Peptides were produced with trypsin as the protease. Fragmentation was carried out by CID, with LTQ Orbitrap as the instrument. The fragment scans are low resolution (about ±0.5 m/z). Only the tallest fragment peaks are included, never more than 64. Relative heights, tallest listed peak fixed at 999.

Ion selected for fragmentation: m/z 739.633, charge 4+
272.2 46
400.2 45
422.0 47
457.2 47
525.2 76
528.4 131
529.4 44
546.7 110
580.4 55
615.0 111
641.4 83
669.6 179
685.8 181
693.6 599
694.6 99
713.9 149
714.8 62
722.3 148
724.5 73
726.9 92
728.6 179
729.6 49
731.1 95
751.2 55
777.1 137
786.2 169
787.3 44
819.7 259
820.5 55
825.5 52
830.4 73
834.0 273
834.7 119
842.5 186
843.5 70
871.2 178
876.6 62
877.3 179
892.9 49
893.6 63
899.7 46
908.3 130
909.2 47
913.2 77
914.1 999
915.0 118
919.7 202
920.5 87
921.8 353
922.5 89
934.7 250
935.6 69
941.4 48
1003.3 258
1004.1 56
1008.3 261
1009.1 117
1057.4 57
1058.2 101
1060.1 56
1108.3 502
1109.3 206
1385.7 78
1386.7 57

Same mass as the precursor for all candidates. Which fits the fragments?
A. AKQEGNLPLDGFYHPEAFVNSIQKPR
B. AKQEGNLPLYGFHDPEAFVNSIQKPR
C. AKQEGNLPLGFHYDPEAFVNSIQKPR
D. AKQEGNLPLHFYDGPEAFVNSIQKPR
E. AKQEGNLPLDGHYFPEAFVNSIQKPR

Answer: B (AKQEGNLPLYGFHDPEAFVNSIQKPR). Per candidate, the matched b and y ions number 24 for A, 29 for B, 24 for C, 24 for D and 23 for E.

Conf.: 99%
Matched peaks: {"272.2": "y2", "400.2": "y3", "422.0": "y7++", "457.2": "b4", "528.4": "y4", "529.4": "y4 isotope", "546.7": "y14+++", "580.4": "y10++", "615.0": "y16+++", "641.4": "y5", "693.6": "y12++", "724.5": "b7-NH3", "728.6": "y6 or b13++", "751.2": "y13++", "777.1": "b14-H2O++ or y20+++", "786.2": "b14++", "819.7": "y14++", "834.0": "y22+++", "834.7": "b15++", "842.5": "y7", "843.5": "y7 isotope", "892.9": "y15++", "919.7": "y24+++", "921.8": "y16++", "934.7": "b17++", "941.4": "y8", "1003.3": "y17++", "1008.3": "b18++", "1057.4": "b19++", "1108.3": "y19++", "1385.7": "y12", "1386.7": "y12 isotope"}